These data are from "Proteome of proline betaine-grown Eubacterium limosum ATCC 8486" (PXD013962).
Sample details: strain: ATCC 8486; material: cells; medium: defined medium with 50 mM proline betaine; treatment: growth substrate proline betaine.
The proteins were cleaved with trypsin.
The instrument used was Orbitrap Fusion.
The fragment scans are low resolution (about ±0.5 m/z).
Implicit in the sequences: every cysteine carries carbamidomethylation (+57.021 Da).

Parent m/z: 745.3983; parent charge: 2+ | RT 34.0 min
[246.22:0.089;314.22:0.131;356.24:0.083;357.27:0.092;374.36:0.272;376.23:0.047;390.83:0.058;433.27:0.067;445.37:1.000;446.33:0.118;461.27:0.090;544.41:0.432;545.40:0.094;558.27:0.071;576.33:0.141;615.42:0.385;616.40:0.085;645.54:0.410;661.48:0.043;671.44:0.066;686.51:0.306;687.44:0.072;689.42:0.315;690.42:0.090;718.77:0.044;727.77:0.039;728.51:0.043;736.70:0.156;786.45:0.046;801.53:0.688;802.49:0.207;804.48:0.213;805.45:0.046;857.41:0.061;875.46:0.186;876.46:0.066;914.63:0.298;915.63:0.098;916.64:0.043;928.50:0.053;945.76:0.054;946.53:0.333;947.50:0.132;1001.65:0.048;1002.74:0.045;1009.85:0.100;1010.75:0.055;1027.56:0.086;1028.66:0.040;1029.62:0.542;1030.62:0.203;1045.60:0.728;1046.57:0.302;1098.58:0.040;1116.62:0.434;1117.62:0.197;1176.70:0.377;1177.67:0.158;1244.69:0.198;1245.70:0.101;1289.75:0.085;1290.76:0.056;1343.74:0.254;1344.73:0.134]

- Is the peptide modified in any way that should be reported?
  The answer is no.

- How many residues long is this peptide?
  Number of residues: 14.

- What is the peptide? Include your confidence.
  AELFDLDAAVAQVK
ID confidence: secure

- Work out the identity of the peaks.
  - 246.22: y(2)
- 374.36: y(3)
- 445.37: y(4)
- 544.41: y(5)
- 615.42: y(6)
- 686.51: y(7)
- 801.53: y(8)
- 914.63: y(9)
- 1029.62: y(10)
- 1176.70: y(11)
- 1289.75: y(12)
- 645.54: y(12)++
- 314.22: b(3)
- 461.27: b(4)
- 576.33: b(5)
- 689.42: b(6)
- 804.48: b(7)
- 875.46: b(8)
- 946.53: b(9)
- 1045.60: b(10)
- 1116.62: b(11)
- 1244.69: b(12)
- 1343.74: b(13)
- 356.24: y(3)-H2O
- 357.27: y(3)-NH3
- 558.27: b(5)-H2O
- 671.44: b(6)-H2O
- 786.45: b(7)-H2O
- 857.41: b(8)-H2O
- 928.50: b(9)-H2O
- 1027.56: b(10)-H2O
- 1098.58: b(11)-H2O
- 433.27: a(4)
- 661.48: a(6)
- 736.70: precursor-H2O++
- 446.33: y(4) iso1
- 545.40: y(5) iso1
- 616.40: y(6) iso1
- 687.44: y(7) iso1
- 690.42: b(6) iso1
- 802.49: y(8) iso1
- 805.45: b(7) iso1
- 876.46: b(8) iso1
- 915.63: y(9) iso1
- 947.50: b(9) iso1
- 1028.66: b(10)-H2O iso1
- 1030.62: y(10) iso1
- 1046.57: b(10) iso1
- 1117.62: b(11) iso1
- 1177.67: y(11) iso1
- 1245.70: b(12) iso1
- 1290.76: y(12) iso1
- 1344.73: b(13) iso1